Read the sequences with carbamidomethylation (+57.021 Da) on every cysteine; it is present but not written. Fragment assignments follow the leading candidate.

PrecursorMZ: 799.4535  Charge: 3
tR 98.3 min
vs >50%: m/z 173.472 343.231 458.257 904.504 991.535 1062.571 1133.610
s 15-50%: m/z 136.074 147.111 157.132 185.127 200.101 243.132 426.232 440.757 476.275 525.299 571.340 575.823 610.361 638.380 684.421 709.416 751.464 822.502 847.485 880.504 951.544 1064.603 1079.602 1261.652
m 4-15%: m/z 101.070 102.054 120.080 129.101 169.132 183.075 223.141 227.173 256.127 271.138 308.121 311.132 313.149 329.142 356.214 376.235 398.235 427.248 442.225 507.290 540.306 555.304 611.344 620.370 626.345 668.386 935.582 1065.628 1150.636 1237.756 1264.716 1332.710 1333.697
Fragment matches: y(1) at 147.111; y(3) at 343.231; y(4) at 458.257; y(5) at 571.340; y(6) at 684.421; y(7) at 847.485; y(8) at 904.504; y(9) at 991.535; y(10) at 1062.571; y(11) at 1133.610; y(13) at 1332.710; b(2) at 185.127; b(8) at 709.416; b(9) at 822.502; b(10) at 935.582; y(1)-H2O at 129.101; a(2) at 157.132; internal AQ at 200.101; internal LL at 227.173; internal LE at 243.132; internal PGT at 256.127; internal AQA at 271.138; internal SGY at 308.121; internal EAQ-H2O at 311.132; internal PGTG at 313.149; internal EAQ at 329.142; internal LLE at 356.214; internal PGTGL at 426.232; internal LLEA at 427.248; internal LEAQ at 442.225; internal PGTGLV at 525.299; Imm-Q at 101.070; Imm-E at 102.054; Imm-Y at 136.074
Suggested sequence: IAPGTGLVLLEAQAASGYIIDPVK, probability 0.99
Modified residues: none | Molecular formula: C110H182N26O33 | Theoretical neutral mass: 2395.3363 Da | Precursor mass error: +1.0 ppm | Explained intensity: 66% | Cleavages seen: 15 of 23 | Neutral mass: 2395.339 Da

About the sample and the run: In terms of species, the sample is from Labeo rohita. SDS lysis, FASP trypsin digestion, C18 tip cleanup; 1 ug peptides on Easy-nLC 1200 with Orbitrap Fusion, 120 min gradient, DDA, label-free quantification. Recorded for this sample: material: intestine tissue; treatment: vehicle (PBS injection); time: 48 hours post infection. The digesting enzyme was trypsin. Spectra were recorded on Orbitrap Fusion using HCD fragmentation.